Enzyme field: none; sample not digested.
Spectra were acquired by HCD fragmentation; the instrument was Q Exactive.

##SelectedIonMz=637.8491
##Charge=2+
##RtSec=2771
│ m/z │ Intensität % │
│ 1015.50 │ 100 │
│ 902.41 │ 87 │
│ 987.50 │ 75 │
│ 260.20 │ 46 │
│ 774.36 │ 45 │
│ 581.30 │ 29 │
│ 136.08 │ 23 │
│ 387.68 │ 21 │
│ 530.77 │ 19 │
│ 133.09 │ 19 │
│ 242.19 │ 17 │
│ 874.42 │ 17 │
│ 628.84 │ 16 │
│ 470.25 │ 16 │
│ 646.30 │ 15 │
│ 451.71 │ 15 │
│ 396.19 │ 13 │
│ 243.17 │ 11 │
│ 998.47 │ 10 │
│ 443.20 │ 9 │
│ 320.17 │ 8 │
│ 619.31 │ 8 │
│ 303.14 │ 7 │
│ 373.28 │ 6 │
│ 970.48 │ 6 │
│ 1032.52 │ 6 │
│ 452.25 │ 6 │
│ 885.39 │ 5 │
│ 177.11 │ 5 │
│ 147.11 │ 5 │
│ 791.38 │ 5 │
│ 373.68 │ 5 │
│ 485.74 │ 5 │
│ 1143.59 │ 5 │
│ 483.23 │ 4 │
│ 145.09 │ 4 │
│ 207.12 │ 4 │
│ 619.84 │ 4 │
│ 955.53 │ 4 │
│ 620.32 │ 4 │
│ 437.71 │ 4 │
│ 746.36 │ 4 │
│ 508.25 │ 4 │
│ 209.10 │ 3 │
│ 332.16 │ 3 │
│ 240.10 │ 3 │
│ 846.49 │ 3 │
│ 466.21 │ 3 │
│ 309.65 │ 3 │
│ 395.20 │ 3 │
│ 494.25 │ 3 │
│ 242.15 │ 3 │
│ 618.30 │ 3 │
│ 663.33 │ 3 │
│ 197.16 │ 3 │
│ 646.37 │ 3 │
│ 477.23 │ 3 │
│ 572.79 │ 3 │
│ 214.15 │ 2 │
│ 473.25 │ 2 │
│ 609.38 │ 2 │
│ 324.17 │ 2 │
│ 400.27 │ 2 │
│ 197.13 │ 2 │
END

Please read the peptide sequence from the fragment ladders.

From precursor m/z 637.8491 and charge 2+, the neutral mass comes to 1273.684 Da.

Series: y; read from: C-terminus; start: water plus a proton (19.018):
y2 260.20: +241.18 = a gap (could be K + L/I, in either order)
y3 373.28: +113.08 = L/I
y ion 955.53: +582.25 = a gap (residues unknown)
The whole peptide (MH+) lies 319.16 above the last y ion, matching a gap (could be R + Y, in either order)

For the b series, read from the N-terminus and start from a proton (1.007):
b2 320.17: +319.16 = a gap (could be R + Y, in either order)
b3 483.23: +163.06 = Y
b4 646.30: +163.07 = Y
b5 774.36: +128.06 = Q
b6 902.41: +128.05 = Q
b7 1015.50: +113.09 = L/I
b8 1143.59: +128.09 = K
Step from the last b ion to MH+ less water: 113.09 = L/I

Putting the steps together: {319.16}YYQQLKL. This is not a full sequence. L is written for L/I.

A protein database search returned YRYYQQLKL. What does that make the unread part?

YR accounts for the 319.16 gap (calc. 319.164).
Calculated mass 1273.682 Da; observed 1273.684 Da.

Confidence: firm, 99%
Fragment matches: 1015.50 (b7), 902.41 (b6), 987.50 (a7), 260.20 (y2), 774.36 (b5), 136.08 (imm(Y)), 387.68 (b5²⁺), 242.19 (y2-H2O), 874.42 (a6), 628.84 (precursor-H2O²⁺), 646.30 (b4), 451.71 (b6²⁺), 243.17 (y2-NH3), 998.47 (b7-NH3), 443.20 (b6-NH3²⁺), 320.17 (b2), 303.14 (b2-NH3), 373.28 (y3), 885.39 (b6-NH3), 1143.59 (b8), 483.23 (b3), 955.53 (y7), 746.36 (a5), 508.25 (b7²⁺), 466.21 (b3-NH3), 242.15 (internal QL), 618.30 (a4), 214.15 (internal QL-CO)